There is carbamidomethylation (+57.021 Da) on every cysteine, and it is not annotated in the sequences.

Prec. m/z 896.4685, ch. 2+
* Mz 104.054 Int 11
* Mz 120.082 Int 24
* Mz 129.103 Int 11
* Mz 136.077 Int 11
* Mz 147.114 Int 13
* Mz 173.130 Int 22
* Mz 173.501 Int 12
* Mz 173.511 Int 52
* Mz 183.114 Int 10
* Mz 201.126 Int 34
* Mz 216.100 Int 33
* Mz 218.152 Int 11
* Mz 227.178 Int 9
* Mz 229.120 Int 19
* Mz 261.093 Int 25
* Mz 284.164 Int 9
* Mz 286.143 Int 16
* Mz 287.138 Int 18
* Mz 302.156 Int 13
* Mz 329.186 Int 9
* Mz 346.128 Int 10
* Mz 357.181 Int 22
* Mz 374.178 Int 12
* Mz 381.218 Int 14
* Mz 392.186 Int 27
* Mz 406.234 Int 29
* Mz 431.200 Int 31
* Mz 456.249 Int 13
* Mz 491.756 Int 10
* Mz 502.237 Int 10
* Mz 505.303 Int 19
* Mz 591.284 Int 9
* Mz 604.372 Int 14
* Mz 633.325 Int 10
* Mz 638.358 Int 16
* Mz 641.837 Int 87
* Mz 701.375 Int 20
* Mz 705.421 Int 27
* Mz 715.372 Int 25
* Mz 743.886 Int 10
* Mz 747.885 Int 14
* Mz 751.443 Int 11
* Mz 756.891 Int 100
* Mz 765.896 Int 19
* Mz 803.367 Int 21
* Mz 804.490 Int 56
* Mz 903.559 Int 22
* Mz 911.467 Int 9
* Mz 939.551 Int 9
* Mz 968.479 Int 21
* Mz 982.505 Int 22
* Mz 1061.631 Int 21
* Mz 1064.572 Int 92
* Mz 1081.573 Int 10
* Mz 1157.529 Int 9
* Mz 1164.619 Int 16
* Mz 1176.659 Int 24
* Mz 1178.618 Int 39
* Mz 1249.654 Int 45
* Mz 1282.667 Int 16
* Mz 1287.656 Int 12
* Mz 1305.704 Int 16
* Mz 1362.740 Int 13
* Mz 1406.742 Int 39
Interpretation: NTAVDQFQELSDLLAK
How sure: very weak, 35%
Other candidates: other (moderate, 65%)
Observed mass: 1790.922 Da
Peaks accounted for: [(147.114, "y(1)"), (218.152, "y(2)"), (1406.742, "y(12)"), (216.100, "b(2)"), (287.138, "b(3)"), (129.103, "y(1)-H2O"), (201.126, "y(2)-NH3"), (120.082, "F immonium")]

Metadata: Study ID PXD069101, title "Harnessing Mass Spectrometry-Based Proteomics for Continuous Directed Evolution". organism=Saccharomyces cerevisiae. Recorded for this sample: method: nano C18 LC, Orbitrap Fusion DDA, label-free. Proteins were cut into peptides with trypsin. These are HCD spectra.